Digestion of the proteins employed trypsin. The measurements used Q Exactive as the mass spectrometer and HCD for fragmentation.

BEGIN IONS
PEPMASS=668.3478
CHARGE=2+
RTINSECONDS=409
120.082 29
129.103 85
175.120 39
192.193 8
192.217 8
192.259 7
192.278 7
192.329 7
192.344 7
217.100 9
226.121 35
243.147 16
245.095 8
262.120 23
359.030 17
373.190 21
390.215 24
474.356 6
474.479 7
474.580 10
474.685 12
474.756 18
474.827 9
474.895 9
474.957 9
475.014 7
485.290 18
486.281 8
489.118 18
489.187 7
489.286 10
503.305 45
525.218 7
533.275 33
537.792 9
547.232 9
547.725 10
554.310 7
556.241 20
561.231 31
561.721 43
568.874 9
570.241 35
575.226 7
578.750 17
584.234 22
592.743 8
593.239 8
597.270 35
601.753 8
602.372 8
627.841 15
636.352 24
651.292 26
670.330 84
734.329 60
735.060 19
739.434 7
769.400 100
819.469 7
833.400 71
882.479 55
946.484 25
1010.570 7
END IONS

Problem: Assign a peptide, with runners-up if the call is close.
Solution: FNKIVHSSM(+15.99)TR, 0.99

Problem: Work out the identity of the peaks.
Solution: 120.08 imm F | 175.12 y1 | 245.10 b2-NH3 | 262.12 b2 | 373.19 b3-NH3 | 390.22 b3 | 485.29 b4-H2O | 503.31 b4 | 533.28 y5-CH4SO | 537.79 y9^2 | 597.27 y5 | 602.37 b5 | 636.35 precursor-CH4SO^2 | 670.33 y6-CH4SO | 734.33 y6 | 739.43 b6 | 769.40 y7-CH4SO | 833.40 y7 | 882.48 y8-CH4SO | 946.48 y8